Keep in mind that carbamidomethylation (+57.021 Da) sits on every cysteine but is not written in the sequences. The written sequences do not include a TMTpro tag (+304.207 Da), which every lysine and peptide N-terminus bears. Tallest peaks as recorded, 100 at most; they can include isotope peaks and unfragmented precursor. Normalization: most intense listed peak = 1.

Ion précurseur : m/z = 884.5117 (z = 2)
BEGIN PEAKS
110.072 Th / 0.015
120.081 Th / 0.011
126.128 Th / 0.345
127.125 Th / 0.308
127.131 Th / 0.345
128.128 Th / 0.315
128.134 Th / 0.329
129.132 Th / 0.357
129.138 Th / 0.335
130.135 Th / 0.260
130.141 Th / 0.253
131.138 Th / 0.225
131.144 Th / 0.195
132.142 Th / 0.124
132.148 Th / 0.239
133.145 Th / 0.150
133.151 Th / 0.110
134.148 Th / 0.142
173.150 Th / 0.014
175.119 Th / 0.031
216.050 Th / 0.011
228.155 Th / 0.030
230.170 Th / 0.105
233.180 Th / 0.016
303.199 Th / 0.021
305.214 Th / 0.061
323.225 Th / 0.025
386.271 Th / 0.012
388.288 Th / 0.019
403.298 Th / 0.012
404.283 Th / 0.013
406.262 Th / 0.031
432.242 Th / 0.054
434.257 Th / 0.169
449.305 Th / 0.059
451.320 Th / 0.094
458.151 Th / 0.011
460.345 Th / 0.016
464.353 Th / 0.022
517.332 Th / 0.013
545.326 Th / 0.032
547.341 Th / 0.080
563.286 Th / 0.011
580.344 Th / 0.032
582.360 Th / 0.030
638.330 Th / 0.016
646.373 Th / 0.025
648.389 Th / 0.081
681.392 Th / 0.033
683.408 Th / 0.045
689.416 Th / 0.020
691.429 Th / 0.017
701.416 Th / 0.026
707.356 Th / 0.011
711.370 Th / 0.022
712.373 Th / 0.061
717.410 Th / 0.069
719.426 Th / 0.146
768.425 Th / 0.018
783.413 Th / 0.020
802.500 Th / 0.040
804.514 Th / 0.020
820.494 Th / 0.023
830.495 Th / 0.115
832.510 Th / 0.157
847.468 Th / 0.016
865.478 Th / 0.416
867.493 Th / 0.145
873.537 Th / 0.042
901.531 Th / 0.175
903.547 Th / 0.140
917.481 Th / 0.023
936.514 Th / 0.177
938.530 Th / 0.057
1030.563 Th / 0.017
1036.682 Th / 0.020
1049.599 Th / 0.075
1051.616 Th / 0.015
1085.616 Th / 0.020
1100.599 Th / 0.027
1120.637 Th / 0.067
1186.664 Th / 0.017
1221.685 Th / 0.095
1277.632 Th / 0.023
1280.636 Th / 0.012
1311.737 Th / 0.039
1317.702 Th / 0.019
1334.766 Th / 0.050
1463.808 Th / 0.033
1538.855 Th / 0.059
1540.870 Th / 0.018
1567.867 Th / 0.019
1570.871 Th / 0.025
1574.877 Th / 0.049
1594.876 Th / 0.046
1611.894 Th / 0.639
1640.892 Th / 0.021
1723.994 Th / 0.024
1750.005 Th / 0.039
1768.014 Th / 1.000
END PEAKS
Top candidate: EITALAPS[Dehydrated]TM[Oxidation]K
How sure: 0.45
Other candidates: EITALAPST[Dehydrated]M[Oxidation]K [0.35]; EITALAP[Oxidation]ST[Dehydrated]MK [0.05]
The peaks do not settle the modification site.
Observed mass: 1767.009 Da
Annotation, taking the likeliest candidate:
451.320 → y(1)
768.425 → y(4)
865.478 → y(5)
936.514 → y(6)
1049.599 → y(7)
1120.637 → y(8)
1221.685 → y(9)
1334.766 → y(10)
434.257 → b(1)
547.341 → b(2)
648.389 → b(3)
719.426 → b(4)
832.510 → b(5)
903.547 → b(6)
1317.702 → b(10)
580.344 → y(2)-H2O
681.392 → y(3)-H2O
847.468 → y(5)-H2O
701.416 → b(4)-H2O
1051.616 → b(8)-H2O
406.262 → a(1)
691.429 → a(4)
804.514 → a(5)
1768.014 → precursor
305.214 → whole tag
126.128 → tag reporter
127.125 → tag reporter
127.131 → tag reporter
128.128 → tag reporter
128.134 → tag reporter
129.132 → tag reporter
129.138 → tag reporter
130.135 → tag reporter
130.141 → tag reporter
131.138 → tag reporter
131.144 → tag reporter
132.142 → tag reporter
132.148 → tag reporter
133.145 → tag reporter
133.151 → tag reporter
134.148 → tag reporter

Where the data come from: The sample derives from Python bivittatus. Experimental condition: material: heart ventricle tissue; mixed: pooled feeding timepoints (TMT multiplex). Digestion of the proteins employed trypsin. Instrument for these spectra: Q Exactive HF-X. Processing: isotope clusters collapsed and converted to charge 1; other peaks left as measured.